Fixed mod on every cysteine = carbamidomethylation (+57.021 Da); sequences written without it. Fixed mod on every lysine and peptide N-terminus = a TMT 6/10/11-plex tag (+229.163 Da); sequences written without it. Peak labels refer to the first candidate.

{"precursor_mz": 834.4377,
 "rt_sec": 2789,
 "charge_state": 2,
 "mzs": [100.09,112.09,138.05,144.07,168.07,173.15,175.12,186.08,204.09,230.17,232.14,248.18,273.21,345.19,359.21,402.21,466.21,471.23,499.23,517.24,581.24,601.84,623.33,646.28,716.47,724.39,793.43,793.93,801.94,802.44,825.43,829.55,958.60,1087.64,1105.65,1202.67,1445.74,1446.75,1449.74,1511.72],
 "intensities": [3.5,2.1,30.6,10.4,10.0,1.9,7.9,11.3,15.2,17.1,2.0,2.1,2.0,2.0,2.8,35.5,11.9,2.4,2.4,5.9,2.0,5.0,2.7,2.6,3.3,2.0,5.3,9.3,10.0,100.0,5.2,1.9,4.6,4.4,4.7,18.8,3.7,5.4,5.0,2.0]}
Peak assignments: 175.12 y_1 +R, 466.21 y_4 +GSM[Oxidation], 581.24 y_5 +N[Deamidated], 359.21 b_1 +E, 716.47 b_2 +K, 829.55 b_3 +I, 958.60 b_4 +E, 1087.64 b_5 +E, 1202.67 b_6 +N[Deamidated], 601.84 b_6^2, 402.21 y_4-CH4SO, 517.24 y_5-CH4SO, 646.28 y_6-CH4SO, 802.44 precursor-CH4SO^2, 825.43 precursor-H2O^2, 112.09 R-NH3 immonium, 230.17 tag ion
Top candidate: EKIEEN[Deamidated]GSM[Oxidation]R
Match confidence: firm, 99%
Calculated mass: 1666.8602 Da | Error: +0.4 ppm | Backbone bonds with an ion: 7 of 9 | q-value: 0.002 | Precursor neutral mass: 1666.861 Da | Order not fixed by the main ion series: G7-M9

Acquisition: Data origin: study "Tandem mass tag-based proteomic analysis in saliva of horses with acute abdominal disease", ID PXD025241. Organism(s): Equus caballus. Sample conditions: material: saliva; mixed conditions: acute abdominal disease and healthy horses with pooled internal standard. Enzyme used for proteolysis: trypsin. Instrument | Q Exactive Plus.